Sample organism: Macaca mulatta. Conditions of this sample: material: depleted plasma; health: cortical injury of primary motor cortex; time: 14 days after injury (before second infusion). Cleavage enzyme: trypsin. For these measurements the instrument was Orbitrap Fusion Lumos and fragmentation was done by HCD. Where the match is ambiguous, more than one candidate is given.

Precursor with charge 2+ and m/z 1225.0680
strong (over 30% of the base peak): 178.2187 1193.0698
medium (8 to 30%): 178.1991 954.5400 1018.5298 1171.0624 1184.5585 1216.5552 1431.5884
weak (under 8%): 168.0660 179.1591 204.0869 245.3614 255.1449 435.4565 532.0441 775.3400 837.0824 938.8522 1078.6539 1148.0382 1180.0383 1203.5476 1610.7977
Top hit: REEC[Carbamidomethyl]SIPVC[Carbamidomethyl]GQDQVTVAM[Oxidation]TPR, uncertain, 60%
Measured neutral mass: 2448.121 Da
Interpreted peaks: 1018.5298 is y9, 775.3400 is b6, 1431.5884 is b12, 255.1449 is y2-NH3, 954.5400 is y9-CH4SO, 1610.7977 is y15-CH4SO, 1193.0698 is prec-CH4SO++, 1216.5552 is prec-NH3++